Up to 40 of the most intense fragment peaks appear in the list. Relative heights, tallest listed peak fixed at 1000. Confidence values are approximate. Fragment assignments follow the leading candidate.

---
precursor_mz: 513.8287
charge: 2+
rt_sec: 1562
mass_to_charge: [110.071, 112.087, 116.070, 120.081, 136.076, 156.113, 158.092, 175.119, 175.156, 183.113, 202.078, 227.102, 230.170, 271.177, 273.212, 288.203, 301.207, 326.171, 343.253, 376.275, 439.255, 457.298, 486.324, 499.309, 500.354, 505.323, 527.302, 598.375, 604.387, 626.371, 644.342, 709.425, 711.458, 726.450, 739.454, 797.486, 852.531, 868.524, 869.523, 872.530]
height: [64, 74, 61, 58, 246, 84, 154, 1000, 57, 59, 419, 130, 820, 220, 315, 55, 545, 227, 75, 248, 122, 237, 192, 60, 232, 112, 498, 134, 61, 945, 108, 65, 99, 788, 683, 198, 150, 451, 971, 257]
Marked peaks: y1 (175.119), y2 (288.203), y4 (500.354), y6 (726.450), b1 (301.207), b3 (527.302), b4 (626.371), b5 (739.454), b6 (852.531), y1-NH3 (158.092), y2-NH3 (271.177), y6-NH3 (709.425), a1 (273.212), a3 (499.309), a4 (598.375), a5 (711.458), int. PE (227.102), int. PEV (326.171), int. PEVI (439.255), R-NH3 immonium (112.087), whole tag (230.170)
First choice: [TMT6plex]-APEVILR (probable, 95%)
PTMs: a TMT 6/10/11-plex tag on the N-terminus
Elemental formula: C44[13C]4H84N11[15N]O12
Calculated mass: 1025.6436 Da
Error: -0.8 ppm
Matched intensity: 65%
Precursor neutral mass: 1025.643 Da

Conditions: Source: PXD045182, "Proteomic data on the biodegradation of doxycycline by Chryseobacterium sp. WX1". organism=Chryseobacterium sp. P567. Digestion of the proteins employed trypsin. The instrument was Orbitrap Exploris 480, and the fragmentation method was HCD.